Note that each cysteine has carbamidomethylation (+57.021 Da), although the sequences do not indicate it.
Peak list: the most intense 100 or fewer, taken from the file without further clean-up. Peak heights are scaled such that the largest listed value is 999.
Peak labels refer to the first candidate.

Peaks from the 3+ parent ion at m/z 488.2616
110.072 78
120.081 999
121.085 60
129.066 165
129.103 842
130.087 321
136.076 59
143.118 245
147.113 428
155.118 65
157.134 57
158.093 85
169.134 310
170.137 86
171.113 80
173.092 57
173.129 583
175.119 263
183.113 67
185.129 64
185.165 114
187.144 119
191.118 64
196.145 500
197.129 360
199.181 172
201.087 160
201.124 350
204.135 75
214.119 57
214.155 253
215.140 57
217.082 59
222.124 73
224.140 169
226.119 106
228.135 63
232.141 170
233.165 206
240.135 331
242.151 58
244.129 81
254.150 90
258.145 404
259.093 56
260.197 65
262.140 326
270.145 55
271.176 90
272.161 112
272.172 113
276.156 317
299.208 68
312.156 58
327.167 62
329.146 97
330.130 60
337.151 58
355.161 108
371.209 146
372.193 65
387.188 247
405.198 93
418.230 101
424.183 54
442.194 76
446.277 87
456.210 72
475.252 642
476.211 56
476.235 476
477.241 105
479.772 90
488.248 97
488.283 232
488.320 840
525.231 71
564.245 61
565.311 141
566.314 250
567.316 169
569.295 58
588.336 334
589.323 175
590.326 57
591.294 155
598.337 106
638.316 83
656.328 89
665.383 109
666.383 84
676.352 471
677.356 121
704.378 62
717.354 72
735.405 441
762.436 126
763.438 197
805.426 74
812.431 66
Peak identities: y1-H2O 129.103, y1-NH3 130.087, y1 147.113, b2-H2O 240.135, SLA-H2O internal 254.150, b2 258.145, SLA internal 272.161, y2 276.156, AEE internal 330.130, b3-H2O 355.161, y3-H2O 387.188, y3 405.198, b4-H2O 456.210, y4 476.235, y4 13C 477.241, b5-H2O 569.295, y5 589.323, y5 13C 590.326, b6-H2O 656.328, y6 676.352, y6 13C 677.356
Best candidate: EKDTLSLSLAEEK (99%)
Molecular formula: C62H107N15O25 | Monoisotopic mass: 1461.7563 Da | Explained intensity: 28% | Bonds covered: 7 of 12 | Protein match: Ciliary rootlet coiled-coil protein 2 (Crocc2, F6XLV1) | Stretches of unproven order: E1-K2, D3-L7
Probable second peptide in the scan: QIFLGGVDK (2+, m/z 488.78): b2 242.151, y2 262.140, y4 418.230, y5 475.252, y6 588.336, y7 735.405

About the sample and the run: This one is from Mus musculus. The sample was digested using trypsin. The spectra come from Q Exactive HF, and fragmentation was by HCD.